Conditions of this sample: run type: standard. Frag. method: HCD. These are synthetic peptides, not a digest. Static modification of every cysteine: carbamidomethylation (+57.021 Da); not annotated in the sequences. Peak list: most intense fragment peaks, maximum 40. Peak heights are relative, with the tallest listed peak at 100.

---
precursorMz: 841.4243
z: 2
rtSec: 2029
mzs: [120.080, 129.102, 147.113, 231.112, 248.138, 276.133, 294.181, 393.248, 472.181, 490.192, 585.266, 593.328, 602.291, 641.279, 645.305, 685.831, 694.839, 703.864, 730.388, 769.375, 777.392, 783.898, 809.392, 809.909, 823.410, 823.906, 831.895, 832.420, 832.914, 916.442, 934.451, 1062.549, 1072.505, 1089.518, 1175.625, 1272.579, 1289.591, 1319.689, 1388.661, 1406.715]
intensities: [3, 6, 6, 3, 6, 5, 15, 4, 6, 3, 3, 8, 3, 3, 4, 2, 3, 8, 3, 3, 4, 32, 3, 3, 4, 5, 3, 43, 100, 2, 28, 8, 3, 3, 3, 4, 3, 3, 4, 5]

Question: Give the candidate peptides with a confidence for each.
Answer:
1) QFSGSLKPEDAEVFK (prob. 0.99)

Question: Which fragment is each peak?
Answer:
147.113 → y1
294.181 → y2
393.248 → y3
593.328 → y5
934.451 → y8
1062.549 → y9
1175.625 → y10
1319.689 → y12
1406.715 → y13
703.864 → y13(2+)
777.392 → y14(2+)
276.133 → b2
1089.518 → b10
1289.591 → b12
645.305 → b12(2+)
1388.661 → b13
694.839 → b13(2+)
129.102 → y1-18
916.442 → y8-18
490.192 → b5-17
602.291 → b6-18
730.388 → b7-18
1072.505 → b10-17
1272.579 → b12-17
685.831 → b13-18(2+)
248.138 → a2
832.420 → p-18(2+)
832.914 → p-17(2+)
641.279 → int PEDAEV
120.080 → imm(F)